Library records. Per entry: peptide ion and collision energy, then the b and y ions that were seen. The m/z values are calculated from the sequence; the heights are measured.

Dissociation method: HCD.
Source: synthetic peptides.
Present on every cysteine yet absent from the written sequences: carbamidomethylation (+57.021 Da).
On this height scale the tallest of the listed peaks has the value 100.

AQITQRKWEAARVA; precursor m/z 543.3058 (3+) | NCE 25
200.103(55) = b(2)+
313.187(6) = b(3)+
401.714(4) = y(7)++
413.748(4) = b(7)++
487.299(8) = y(5)+
506.788(14) = b(8)++
571.309(9) = b(9)++
607.841(11) = y(10)++
616.341(10) = y(6)+
658.365(84) = y(11)++
714.907(100) = y(12)++
802.421(13) = y(7)+

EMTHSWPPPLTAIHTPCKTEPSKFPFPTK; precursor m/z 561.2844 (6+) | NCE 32
147.113(33) = y(1)+
248.160(11) = y(2)+
261.090(3) = b(2)+
295.171(26) = y(5)++
345.213(100) = y(3)+
368.705(6) = y(6)++
432.753(5) = y(7)++
435.184(25) = b(7)++
476.269(3) = y(8)++
483.711(6) = b(8)++
492.282(16) = y(4)+
499.197(7) = b(4)+
524.795(47) = y(9)++
555.289(19) = y(14)+++
586.229(10) = b(5)+
588.971(12) = y(15)+++
589.334(91) = y(5)+
634.657(12) = y(16)+++
639.840(6) = y(11)++
672.352(9) = y(17)+++
696.031(7) = y(18)+++
703.888(8) = y(12)++
729.714(28) = y(19)+++
767.408(22) = y(20)+++
772.308(22) = b(6)+
783.903(8) = y(13)++
799.759(16) = y(21)+++
832.429(72) = y(14)++
864.498(8) = y(7)+
882.953(26) = y(15)++
1008.025(4) = y(17)++
1048.583(31) = y(9)+
1094.067(5) = y(19)++
1177.625(4) = y(10)+
1278.673(5) = y(11)+

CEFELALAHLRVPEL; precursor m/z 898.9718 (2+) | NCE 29
132.102(7) = y(1)+
290.081(70) = b(2)+
358.197(69) = y(3)+
437.149(51) = b(3)+
457.266(14) = y(4)+
566.192(45) = b(4)+
613.367(40) = y(5)+
670.843(26) = b(11)++
679.276(15) = b(5)+
720.377(7) = b(12)++
726.451(42) = y(6)+
750.313(31) = b(6)+
754.435(19) = y(13)++
833.424(18) = b(14)++
863.510(80) = y(7)+
934.547(100) = y(8)+
1047.631(69) = y(9)+
1071.493(9) = b(9)+
1118.668(86) = y(10)+
1184.577(9) = b(10)+
1231.752(52) = y(11)+
1340.678(8) = b(11)+
1360.795(15) = y(12)+
1439.746(32) = b(12)+

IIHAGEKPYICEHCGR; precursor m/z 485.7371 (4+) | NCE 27
175.119(3) = y(1)+
227.175(7) = b(2)+
232.140(2) = y(2)+
265.119(2) = y(4)++
364.234(10) = b(3)+
392.171(8) = y(3)+
397.839(24) = y(9)+++
409.655(4) = y(6)++
435.271(3) = b(4)+
440.538(1) = y(10)+++
466.197(7) = y(7)++
471.239(1) = b(12)+++
492.293(2) = b(5)+
502.559(6) = y(12)+++
526.238(28) = y(13)+++
529.230(4) = y(4)+
547.729(9) = y(8)++
571.924(100) = y(14)+++
596.255(27) = y(9)++
609.619(21) = y(15)+++
621.336(7) = b(6)+
658.273(3) = y(5)+
660.303(2) = y(10)++
724.824(1) = y(11)++
749.430(3) = b(7)+
753.335(6) = y(12)++
788.853(10) = y(13)++
818.303(6) = y(6)+
931.387(4) = y(7)+
1191.503(2) = y(9)+

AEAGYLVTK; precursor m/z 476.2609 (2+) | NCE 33
147.113(17) = y(1)+
201.087(99) = b(2)+
248.160(32) = y(2)+
272.124(8) = b(3)+
340.703(2) = y(6)++
347.229(24) = y(3)+
376.221(4) = y(7)++
460.313(17) = y(4)+
623.376(9) = y(5)+
680.398(41) = y(6)+
751.435(100) = y(7)+
880.477(6) = y(8)+

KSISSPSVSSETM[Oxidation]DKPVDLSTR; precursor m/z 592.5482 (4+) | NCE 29
175.119(18) = y(1)+
363.199(10) = y(3)+
394.219(7) = y(7)++
437.237(6) = b(9)++
476.283(19) = y(4)+
503.282(23) = b(5)+
589.298(17) = y(10)++
591.310(16) = y(5)+
639.822(41) = y(11)++
687.367(58) = b(7)+
704.343(23) = y(12)++
747.859(49) = y(13)++
786.436(29) = b(8)+
787.431(42) = y(7)+
791.375(100) = y(14)++
839.404(12) = b(16)++
840.909(8) = y(15)++

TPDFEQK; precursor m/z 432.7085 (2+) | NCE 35
147.113(37) = y(1)+
199.108(8) = b(2)+
275.171(18) = y(2)+
314.135(10) = b(3)+
382.185(100) = y(6)++
404.214(7) = y(3)+
461.203(10) = b(4)+
551.282(30) = y(4)+
666.309(62) = y(5)+
763.362(28) = y(6)+

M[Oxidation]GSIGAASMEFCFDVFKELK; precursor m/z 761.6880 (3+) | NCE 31
147.113(33) = y(1)+
205.064(100) = b(2)+
260.197(28) = y(2)+
292.096(37) = b(3)+
389.239(8) = y(3)+
517.334(18) = y(4)+
593.302(6) = y(9)++
664.403(29) = y(5)+
666.836(11) = y(10)++
731.358(11) = y(11)++
763.471(14) = y(6)+
796.878(8) = y(12)++
840.394(34) = y(13)++
875.913(29) = y(14)++
878.498(22) = y(7)+
911.431(14) = y(15)++
939.942(69) = y(16)++
996.484(25) = y(17)++
1025.567(29) = y(8)+
1185.597(37) = y(9)+
1332.666(32) = y(10)+
1461.708(14) = y(11)+
1592.749(6) = y(12)+
1679.781(9) = y(13)+